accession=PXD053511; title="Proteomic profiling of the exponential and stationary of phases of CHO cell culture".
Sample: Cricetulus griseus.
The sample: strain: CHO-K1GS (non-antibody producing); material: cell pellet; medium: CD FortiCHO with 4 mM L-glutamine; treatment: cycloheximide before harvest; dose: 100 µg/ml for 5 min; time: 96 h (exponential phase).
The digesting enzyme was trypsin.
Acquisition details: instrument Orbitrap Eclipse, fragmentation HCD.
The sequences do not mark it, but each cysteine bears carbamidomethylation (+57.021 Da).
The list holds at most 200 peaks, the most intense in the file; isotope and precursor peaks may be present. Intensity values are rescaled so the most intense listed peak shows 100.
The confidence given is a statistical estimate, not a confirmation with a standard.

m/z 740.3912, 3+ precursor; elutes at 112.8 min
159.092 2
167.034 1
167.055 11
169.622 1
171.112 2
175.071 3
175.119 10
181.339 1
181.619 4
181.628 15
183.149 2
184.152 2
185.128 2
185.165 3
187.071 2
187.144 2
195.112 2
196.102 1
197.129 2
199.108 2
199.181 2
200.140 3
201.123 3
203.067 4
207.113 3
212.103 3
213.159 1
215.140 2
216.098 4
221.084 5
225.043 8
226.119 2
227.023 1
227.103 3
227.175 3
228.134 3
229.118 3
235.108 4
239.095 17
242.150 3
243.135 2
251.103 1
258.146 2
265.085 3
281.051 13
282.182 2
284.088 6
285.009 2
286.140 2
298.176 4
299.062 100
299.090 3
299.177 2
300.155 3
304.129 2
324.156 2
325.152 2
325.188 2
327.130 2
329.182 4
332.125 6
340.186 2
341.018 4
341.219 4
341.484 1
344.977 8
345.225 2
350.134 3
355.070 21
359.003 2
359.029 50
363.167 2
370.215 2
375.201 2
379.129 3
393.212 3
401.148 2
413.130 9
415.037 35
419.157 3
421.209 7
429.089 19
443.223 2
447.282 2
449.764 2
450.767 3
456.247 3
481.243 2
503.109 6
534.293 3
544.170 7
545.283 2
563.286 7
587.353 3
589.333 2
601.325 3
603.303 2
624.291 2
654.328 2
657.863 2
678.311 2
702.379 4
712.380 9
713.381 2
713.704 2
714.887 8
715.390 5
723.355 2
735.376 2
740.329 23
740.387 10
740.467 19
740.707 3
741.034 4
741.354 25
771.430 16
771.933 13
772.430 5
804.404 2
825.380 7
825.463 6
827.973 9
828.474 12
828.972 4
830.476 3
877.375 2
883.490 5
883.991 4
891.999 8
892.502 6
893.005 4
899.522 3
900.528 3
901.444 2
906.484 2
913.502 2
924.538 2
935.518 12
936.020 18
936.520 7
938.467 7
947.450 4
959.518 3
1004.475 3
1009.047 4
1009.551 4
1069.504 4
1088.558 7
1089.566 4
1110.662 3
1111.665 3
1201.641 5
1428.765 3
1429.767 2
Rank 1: DSFSQLINLLEEKDLEAVR (prob. 99%)
Mods: none; Chemical formula: C97H159N25O34; Theoretical neutral mass: 2218.1481 Da; Mass error: +1.6 ppm; Cleavages seen: 15 of 18; Residues whose order the peaks leave open: D1-S2, L15-E16, A17-V18
What each peak is:
ion	m/z
a2	175.071
y1	175.119
b2	203.067
b3-H2O	332.125
y3	345.225
b3	350.134
b4-H2O	419.157
y5	587.353
y10++	601.325
y11++	657.863
b6	678.311
y6	702.379
y12++	714.887
y12++ M+1	715.390
p+++	740.387
y13++	771.430
y13++ M+1	771.933
y13++ M+2	772.430
y14++	827.973
y14++ M+1	828.474
y14++ M+2	828.972
y7	830.476
y15-NH3++	883.490
y15-NH3++ M+1	883.991
y15++	891.999
y15++ M+1	892.502
y15++ M+2	893.005
y16++	935.518
y16++ M+1	936.020
y16++ M+2	936.520
y8	959.518
y17++	1009.047
y17++ M+1	1009.551
y9	1088.558
y9 M+1	1089.566
y10	1201.641
y12	1428.765
y12 M+1	1429.767
Further peaks fit a co-eluting peptide: LGDAVEQGVINNSVLGYFIGR (3+), giving b2 171.112, b3 286.140, b5 456.247, y6 712.380, y7 825.463